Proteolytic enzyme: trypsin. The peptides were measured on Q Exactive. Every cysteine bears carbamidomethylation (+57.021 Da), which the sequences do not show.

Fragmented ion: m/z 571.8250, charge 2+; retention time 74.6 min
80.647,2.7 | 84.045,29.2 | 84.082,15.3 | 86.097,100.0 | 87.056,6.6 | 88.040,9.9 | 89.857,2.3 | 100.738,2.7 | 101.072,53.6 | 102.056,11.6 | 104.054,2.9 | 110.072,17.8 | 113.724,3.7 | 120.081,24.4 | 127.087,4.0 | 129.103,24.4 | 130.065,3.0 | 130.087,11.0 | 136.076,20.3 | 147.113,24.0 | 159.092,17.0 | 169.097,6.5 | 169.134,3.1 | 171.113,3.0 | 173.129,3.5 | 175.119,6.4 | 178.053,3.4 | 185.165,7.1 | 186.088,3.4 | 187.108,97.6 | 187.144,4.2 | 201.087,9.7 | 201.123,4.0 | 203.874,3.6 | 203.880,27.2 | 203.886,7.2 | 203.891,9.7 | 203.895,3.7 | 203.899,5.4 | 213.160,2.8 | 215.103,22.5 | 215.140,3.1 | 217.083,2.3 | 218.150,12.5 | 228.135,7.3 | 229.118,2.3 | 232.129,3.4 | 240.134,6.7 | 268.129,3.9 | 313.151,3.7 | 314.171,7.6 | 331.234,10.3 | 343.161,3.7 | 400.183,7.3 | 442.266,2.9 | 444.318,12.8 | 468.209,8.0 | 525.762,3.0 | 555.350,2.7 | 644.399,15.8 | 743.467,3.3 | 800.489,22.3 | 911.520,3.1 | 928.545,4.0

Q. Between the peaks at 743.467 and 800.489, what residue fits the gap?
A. Delta = 57.022; match: glycine (G) (residue mass 57.021).

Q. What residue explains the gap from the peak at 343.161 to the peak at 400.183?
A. Subtraction gives 57.022, which matches the residue mass of glycine (G) (57.021).

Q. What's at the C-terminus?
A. Residue: lysine (K).

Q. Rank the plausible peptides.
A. {"DVQGVAELLAK": "99%"}

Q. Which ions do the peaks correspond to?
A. 147.113: y1, 218.150: y2, 331.234: y3, 444.318: y4, 644.399: y6, 743.467: y7, 800.489: y8, 928.545: y9, 215.103: b2, 343.161: b3, 400.183: b4, 129.103: y1-18, 130.087: y1-17, 201.123: y2-17, 555.350: y5-18, 911.520: y9-17, 88.040: a1, 187.108: a2, 171.113: internal VA, 186.088: internal QG, 201.087: internal AE, 228.135: internal VQ, 314.171: internal AEL, 84.045: Imm-E-18, 84.082: Imm-K-17, 86.097: Imm-L/I, 101.072: Imm-Q, 102.056: Imm-E

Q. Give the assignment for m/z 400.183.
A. At m/z 400.183 the ion is b4, which denotes the first 4 residues (DVQG), charge 1+.

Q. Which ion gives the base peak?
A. m/z 86.097: Imm-L/I, the immonium ion of leucine or isoleucine.

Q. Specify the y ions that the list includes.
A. y1, y2, y3, y4, y6, y7, y8 and y9.